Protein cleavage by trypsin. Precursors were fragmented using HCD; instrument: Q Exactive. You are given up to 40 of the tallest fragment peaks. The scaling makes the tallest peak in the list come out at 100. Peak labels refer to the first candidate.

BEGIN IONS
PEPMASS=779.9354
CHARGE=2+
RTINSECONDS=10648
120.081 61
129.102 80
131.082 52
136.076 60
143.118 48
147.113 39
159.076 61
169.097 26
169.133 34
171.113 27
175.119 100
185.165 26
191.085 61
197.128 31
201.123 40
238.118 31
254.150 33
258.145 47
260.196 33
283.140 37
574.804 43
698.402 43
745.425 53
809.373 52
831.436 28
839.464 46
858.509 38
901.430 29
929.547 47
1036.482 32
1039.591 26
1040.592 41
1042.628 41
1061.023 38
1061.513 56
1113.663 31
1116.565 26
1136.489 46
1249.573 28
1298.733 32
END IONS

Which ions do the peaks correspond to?
136.076 imm. Y, 175.119 y1, 283.140 internal PGQ, 698.402 y14++, 745.425 y7, 858.509 y8, 929.547 y9, 1042.628 y10, 1113.663 y11, 1298.733 y13

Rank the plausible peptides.
YPGQALALGEVALTR
How sure: 0.99

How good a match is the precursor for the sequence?
m/z (calc) = 779.9330; error = +3.0 ppm.

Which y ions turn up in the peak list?
y1, y7, y8, y9, y10, y11, y13 and y14.

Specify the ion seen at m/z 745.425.
The peak at m/z 745.425 is the ion y7, which here means the last 7 residues (GEVALTR), charge 1+.

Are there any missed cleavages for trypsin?
The peptide contains none.